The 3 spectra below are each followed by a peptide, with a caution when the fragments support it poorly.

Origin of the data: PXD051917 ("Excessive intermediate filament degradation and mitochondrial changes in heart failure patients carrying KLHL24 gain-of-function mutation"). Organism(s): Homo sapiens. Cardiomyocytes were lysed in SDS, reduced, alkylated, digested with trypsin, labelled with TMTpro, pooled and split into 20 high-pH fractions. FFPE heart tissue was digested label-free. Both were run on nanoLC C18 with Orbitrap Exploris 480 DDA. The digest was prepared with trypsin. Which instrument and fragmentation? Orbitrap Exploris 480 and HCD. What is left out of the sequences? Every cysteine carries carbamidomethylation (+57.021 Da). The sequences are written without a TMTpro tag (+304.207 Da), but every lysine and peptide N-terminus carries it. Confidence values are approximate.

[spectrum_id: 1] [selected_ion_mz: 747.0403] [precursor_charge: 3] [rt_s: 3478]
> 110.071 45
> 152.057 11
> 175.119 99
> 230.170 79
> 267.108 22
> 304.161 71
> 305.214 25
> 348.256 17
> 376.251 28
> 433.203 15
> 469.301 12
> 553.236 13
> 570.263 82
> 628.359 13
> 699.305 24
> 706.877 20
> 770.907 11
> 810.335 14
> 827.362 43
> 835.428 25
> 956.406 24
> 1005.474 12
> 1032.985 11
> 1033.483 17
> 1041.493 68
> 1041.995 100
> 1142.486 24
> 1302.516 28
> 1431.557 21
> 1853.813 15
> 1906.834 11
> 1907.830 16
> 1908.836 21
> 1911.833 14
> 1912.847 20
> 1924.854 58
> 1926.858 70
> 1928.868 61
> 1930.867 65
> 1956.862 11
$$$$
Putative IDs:
- AKECWEQEHEER (high, 99%)
Explained intensity: 50% | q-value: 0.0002
Marked peaks:
175.119 y1
570.263 y4
304.161 y2
110.071 imm. H
827.362 y6
1302.516 y9
376.251 b1
835.428 b8 2+
305.214 intact tag
1142.486 y8
956.406 y7
699.305 y5
267.108 int. EH
1431.557 y10
706.877 b6 2+
348.256 a1
433.203 y3
810.335 y6-NH3
553.236 y4-NH3
469.301 b3 2+
770.907 b7 2+

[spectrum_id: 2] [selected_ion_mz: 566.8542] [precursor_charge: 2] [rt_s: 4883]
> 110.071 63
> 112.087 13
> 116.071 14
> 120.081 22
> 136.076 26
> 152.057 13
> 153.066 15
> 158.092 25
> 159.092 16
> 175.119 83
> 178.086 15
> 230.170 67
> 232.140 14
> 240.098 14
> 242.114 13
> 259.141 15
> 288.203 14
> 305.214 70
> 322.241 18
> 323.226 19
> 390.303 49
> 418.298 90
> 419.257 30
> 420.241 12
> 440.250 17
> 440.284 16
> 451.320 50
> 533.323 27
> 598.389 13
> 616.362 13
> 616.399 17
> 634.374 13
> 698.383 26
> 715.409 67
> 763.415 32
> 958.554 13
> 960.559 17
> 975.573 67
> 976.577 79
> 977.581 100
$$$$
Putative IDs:
- IPTLQTR (medium, 70%)
Marked peaks:
418.298 b1
175.119 y1
305.214 intact tag
715.409 y6
390.303 a1
698.383 y6-NH3
158.092 y1-NH3
440.250 int. PTLQ
616.399 b3
259.141 y2-NH3
112.087 imm. R-NH3
598.389 b3-H2O

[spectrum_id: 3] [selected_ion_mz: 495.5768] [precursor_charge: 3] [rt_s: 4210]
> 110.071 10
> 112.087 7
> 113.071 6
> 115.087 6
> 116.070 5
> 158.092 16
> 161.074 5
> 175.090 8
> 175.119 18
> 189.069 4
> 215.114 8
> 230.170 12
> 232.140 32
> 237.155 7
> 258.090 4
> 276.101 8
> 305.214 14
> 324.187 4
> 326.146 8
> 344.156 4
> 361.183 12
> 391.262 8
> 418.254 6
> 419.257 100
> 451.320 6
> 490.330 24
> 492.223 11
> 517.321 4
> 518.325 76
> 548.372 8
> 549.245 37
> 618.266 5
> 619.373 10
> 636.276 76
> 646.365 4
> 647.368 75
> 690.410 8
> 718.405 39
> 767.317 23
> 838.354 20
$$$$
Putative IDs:
- NVEAMSGMEGR (high, 99%)
Explained intensity: 87% | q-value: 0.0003
Marked peaks:
419.257 b1
636.276 y6
518.325 b2
647.368 b3
718.405 b4
549.245 y5
232.140 y2
490.330 a2
767.317 y7
838.354 y8
175.119 y1
158.092 y1-NH3
305.214 intact tag
361.183 y3
492.223 y4
619.373 a3
391.262 a1
215.114 y2-NH3
690.410 a4
276.101 int. MSG
112.087 imm. R-NH3
161.074 int. GM-CO
618.266 y6-H2O
189.069 int. GM
258.090 int. MSG-H2O
344.156 y3-NH3